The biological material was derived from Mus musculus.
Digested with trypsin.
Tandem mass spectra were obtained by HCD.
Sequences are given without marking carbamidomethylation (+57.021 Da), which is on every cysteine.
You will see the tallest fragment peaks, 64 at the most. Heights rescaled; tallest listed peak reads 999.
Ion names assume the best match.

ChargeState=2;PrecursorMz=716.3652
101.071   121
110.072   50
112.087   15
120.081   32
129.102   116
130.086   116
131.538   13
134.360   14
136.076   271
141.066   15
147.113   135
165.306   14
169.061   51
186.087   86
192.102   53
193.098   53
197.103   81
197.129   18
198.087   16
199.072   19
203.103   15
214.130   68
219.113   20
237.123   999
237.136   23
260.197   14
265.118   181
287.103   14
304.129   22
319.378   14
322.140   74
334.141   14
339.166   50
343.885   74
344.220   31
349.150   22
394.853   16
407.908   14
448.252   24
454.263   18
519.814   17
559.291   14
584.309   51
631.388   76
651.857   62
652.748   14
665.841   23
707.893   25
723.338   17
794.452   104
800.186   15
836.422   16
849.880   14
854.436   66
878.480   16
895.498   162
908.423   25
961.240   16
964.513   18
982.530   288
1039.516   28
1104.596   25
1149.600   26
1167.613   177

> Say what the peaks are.
237.12 = a2 | 982.53 = y8 | 136.08 = Y immonium | 265.12 = b2 | 1167.61 = y10 | 895.50 = y7 | 147.11 = y1 | 101.07 = Q immonium | 130.09 = y1-NH3 | 129.10 = y1-H2O | 794.45 = y6 | 186.09 = internal GQ | 631.39 = y5 | 322.14 = b3 | 584.31 = y10²⁺ | 1149.60 = y10-H2O | 448.25 = y7²⁺ | 665.84 = y11²⁺ | 349.15 = internal YGQ | 304.13 = b3-H2O | 964.51 = y8-H2O | 878.48 = y7-NH3 | 112.09 = R-NH3 immonium | 260.20 = y2

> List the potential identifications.
TYGQSTYSRQIK
Conf.: almost certain, 99%

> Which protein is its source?
26S proteasome regulatory subunit 7 (Psmc2, P46471), residues 35 to 46.

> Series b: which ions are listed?
b2 and b3.

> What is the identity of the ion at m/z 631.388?
The m/z 631.388 peak is y5, meaning the last 5 residues (SRQIK), charge 1+.